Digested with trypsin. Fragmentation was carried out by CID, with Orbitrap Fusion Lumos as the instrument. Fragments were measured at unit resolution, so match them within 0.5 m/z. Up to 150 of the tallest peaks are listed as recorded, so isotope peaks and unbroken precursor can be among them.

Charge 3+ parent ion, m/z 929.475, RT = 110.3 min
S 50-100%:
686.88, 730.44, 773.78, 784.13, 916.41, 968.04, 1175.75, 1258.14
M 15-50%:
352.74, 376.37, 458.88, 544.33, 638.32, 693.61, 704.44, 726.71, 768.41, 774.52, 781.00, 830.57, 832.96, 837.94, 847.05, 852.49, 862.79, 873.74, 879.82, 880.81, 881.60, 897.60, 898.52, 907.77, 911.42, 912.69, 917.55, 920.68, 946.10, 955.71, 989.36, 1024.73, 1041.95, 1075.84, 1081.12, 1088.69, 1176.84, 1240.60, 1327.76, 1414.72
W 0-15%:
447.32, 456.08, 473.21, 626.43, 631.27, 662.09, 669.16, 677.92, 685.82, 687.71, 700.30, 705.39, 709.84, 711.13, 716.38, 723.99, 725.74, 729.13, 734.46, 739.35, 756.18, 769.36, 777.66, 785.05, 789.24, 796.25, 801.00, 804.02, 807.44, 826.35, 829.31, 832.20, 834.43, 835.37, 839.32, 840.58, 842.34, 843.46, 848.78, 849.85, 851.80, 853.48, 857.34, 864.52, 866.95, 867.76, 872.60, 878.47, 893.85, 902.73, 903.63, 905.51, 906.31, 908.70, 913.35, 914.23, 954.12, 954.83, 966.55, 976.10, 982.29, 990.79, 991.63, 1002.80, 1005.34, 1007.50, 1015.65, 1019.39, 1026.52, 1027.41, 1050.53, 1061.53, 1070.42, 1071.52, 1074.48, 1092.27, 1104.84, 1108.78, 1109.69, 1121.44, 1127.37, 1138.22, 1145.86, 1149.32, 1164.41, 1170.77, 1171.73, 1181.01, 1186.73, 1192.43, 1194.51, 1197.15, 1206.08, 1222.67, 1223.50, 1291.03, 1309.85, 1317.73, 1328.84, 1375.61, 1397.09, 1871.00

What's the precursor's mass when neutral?
M = (m/z − 1.00728) × 3 = 2785.403 Da.

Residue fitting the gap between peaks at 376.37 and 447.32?
The spacing of 70.95 matches alanine (A), whose residue mass is 71.04.

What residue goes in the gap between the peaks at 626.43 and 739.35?
gap=112.92; residue=leucine or isoleucine (L/I); residue mass=113.08

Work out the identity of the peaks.
376.37,y1 +K[TMT6plex]
447.32,y2 +A
704.44,y4 +PC[Carbamidomethyl]
916.41,y6 +PD
686.88,y11^2+
730.44,y12^2+ +S
773.78,y13^2+ +S
830.57,y14^2+ +L
968.04,y17^2+ +SST
1024.73,y18^2+ +I
1081.12,y19^2+ +I
1258.14,y22^2+ +PEQ
626.43,b6
739.35,b7 +I
852.49,b8 +I
1026.52,b10 +SS
1240.60,b12 +TL
1327.76,b13 +S
1414.72,b14 +S
1871.00,b19
1041.95,b21^2+ +PD
1170.77,b23^2+ +PC[Carbamidomethyl]
1206.08,b24^2+ +A
898.52,y6-H2O
1309.85,b13-H2O
834.43,b8-H2O or b17-H2O^2+
705.39,y4 M+1
853.48,b8 M+1
917.55,y6 M+1
1328.84,b13 M+1

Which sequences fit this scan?
SAIPEQIISSTLSSPSSNAPDPC[Carbamidomethyl]AK[TMT6plex]
Estimated probability: 99%

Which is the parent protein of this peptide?
Nuclear envelope pore membrane protein POM 121 (POM121, Q96HA1), residues 285 to 309 (not unique: other genes encoding it, 2).

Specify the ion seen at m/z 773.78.
Ion: y13^2+. m/z: 773.78. Corresponds to the last 13 residues (SSPSSNAPDPCAK), charge 2+.